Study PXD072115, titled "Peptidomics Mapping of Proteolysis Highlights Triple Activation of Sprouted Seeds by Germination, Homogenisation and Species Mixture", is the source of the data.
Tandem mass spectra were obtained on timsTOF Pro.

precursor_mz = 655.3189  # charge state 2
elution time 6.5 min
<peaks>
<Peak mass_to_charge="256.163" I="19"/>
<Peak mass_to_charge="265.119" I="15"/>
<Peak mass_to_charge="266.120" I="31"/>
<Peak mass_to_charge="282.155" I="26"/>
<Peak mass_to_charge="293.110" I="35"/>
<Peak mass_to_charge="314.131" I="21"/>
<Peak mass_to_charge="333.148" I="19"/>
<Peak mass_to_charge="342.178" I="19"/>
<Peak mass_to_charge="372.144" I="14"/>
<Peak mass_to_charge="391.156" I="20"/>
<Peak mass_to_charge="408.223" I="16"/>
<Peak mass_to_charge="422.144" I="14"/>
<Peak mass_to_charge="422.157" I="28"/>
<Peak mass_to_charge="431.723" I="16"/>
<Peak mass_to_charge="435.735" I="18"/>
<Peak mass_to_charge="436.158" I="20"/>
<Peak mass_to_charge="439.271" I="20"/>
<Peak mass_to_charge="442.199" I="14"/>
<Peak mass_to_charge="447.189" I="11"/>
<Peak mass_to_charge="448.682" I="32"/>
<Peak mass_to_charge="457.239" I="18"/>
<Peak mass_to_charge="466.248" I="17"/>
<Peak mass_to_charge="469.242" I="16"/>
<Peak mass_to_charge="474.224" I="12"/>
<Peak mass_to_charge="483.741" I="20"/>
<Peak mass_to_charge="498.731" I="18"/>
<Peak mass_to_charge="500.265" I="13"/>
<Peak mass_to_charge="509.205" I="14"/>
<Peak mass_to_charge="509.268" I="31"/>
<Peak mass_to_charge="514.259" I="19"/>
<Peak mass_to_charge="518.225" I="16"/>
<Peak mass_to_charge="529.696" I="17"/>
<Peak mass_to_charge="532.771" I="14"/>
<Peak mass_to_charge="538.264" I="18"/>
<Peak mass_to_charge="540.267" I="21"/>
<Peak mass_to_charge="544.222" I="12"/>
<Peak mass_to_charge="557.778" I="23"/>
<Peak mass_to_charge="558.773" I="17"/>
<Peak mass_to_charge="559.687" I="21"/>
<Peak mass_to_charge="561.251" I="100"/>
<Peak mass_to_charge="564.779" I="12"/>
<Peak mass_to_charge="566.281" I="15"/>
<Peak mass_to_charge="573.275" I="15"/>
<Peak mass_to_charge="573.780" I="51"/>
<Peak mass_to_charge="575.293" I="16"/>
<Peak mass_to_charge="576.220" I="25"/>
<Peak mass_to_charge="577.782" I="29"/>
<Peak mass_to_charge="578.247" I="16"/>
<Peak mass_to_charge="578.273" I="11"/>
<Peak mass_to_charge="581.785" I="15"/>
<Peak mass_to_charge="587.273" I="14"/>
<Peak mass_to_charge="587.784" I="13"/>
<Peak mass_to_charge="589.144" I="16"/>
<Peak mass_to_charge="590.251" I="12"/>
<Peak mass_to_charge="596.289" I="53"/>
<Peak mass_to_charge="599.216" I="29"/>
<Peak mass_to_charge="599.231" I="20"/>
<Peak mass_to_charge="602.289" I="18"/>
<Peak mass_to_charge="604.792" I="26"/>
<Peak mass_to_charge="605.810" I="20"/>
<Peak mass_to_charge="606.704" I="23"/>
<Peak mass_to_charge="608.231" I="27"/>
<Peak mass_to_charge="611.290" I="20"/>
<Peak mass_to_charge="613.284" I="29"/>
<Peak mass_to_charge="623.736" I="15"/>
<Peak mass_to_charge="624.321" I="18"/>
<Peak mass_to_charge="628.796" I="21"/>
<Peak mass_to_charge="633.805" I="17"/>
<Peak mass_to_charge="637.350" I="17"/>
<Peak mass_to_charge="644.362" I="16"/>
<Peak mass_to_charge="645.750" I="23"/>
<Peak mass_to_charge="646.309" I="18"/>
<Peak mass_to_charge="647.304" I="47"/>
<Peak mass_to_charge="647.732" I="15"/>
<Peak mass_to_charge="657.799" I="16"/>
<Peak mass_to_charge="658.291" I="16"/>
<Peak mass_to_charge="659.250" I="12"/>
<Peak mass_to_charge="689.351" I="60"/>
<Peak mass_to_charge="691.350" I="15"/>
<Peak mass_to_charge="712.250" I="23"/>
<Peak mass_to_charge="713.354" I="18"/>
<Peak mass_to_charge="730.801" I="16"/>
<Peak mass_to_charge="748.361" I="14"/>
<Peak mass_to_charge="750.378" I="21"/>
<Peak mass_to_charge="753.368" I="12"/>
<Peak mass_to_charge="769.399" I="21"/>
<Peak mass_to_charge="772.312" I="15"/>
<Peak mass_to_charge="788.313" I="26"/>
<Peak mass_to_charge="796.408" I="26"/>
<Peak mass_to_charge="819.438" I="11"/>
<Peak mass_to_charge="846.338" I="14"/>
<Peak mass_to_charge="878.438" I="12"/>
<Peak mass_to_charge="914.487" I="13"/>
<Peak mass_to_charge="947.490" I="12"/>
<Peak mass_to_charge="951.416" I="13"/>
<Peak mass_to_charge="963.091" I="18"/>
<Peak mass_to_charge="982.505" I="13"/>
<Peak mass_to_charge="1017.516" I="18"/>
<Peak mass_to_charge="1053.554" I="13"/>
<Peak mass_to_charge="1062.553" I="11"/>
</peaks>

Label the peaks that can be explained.
561.251 is y5 | 689.351 is y6 +K | 1017.516 is y9 +EAK | 509.268 is y9^2 | 573.780 is y10^2 +E | 293.110 is b2 +YE | 422.157 is b3 +E | 947.490 is b8 | 544.222 is y5-NH3 | 435.735 is y8-H2O^2 | 500.265 is y9-H2O^2 | 564.779 is y10-H2O^2 | 587.273 is b10-NH3^2 | 265.119 is a2 | 646.309 is precursor-H2O^2

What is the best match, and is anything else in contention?
1) YEEAKKPTNET 0.95

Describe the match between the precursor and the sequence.
The calculated value is m/z 655.3172, and the resulting error is +2.7 ppm.